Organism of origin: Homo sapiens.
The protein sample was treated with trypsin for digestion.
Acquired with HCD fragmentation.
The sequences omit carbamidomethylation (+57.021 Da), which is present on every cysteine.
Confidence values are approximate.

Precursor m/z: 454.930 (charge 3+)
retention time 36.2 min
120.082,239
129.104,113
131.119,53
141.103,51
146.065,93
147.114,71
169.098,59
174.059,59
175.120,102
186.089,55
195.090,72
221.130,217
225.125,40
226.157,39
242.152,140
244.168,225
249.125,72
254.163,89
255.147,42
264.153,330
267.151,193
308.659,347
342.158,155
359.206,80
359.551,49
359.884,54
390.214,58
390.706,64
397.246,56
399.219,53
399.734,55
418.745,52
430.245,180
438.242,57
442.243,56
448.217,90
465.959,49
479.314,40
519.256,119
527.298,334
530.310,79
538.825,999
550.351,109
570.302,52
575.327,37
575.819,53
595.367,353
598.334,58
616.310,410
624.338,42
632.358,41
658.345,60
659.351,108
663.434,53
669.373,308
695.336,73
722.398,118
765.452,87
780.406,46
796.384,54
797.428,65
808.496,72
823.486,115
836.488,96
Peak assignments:
175.12: y1
359.21: y3
430.25: y4
527.30: y5
264.15: y5 2+
598.33: y6
823.49: y8
538.83: y10 2+
359.55: y10 3+
595.37: y11 2+
397.25: y11 3+
174.06: b1
765.45: b6
836.49: b7
418.75: b7 2+
254.16: y2-H2O
255.15: y2-NH3
530.31: y10-NH3 2+
146.07: a1
808.50: a7
479.31: internal PRPK
550.35: internal PRPKA
359.88: y10 3+ iso1
Candidates, best first:
  (ac)-MLPRPKAPASPR	high
Modified residues: acetylation on the N-terminus
Monoisotopic mass: 1361.7602 Da
Matched intensity: 45%
Cleavages seen: 8 of 11
Source protein: Zinc finger and SCAN domain-containing protein 1 (ZSCAN1, Q8NBB4)
Species: Homo sapiens
Measured neutral mass: 1361.768 Da
Residues whose order the peaks leave open: P3-R4, P5-K6, S10-P11